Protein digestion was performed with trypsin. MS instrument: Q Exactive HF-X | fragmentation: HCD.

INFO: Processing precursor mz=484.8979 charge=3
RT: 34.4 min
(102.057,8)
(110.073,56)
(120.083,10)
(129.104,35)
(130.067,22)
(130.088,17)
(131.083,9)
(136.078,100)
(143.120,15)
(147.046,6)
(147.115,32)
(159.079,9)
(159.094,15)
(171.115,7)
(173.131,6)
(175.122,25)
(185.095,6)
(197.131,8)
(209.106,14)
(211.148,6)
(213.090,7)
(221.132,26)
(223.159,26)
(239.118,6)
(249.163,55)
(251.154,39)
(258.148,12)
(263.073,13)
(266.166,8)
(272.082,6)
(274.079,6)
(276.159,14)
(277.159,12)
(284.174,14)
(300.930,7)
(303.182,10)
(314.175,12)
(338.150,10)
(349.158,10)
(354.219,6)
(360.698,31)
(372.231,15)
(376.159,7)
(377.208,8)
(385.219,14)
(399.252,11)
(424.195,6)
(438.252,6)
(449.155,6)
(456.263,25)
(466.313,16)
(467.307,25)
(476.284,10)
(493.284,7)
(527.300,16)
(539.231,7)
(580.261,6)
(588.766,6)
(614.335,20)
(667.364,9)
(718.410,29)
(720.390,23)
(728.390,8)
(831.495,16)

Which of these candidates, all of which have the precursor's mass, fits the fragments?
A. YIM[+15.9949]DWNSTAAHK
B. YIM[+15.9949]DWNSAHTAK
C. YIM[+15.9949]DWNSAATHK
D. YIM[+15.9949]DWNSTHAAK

C

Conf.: 0.99
Peak labels: Imm-H = 110.073 | y1-H2O = 129.104 | y1-NH3 = 130.088 | Imm-Y = 136.078 | y1 = 147.115 | Imm-W = 159.094 | a2 = 249.163 | y2-H2O = 266.166 | b2 = 277.159 | y2 = 284.174 | internal IM[+15.9949]D = 376.159 | y3 = 385.219 | b3 = 424.195 | y4-H2O = 438.252 | internal M[+15.9949]DW = 449.155 | y4 = 456.263 | y5 = 527.300 | b4 = 539.231 | y10-NH3²⁺ = 580.261 | y10²⁺ = 588.766 | y6 = 614.335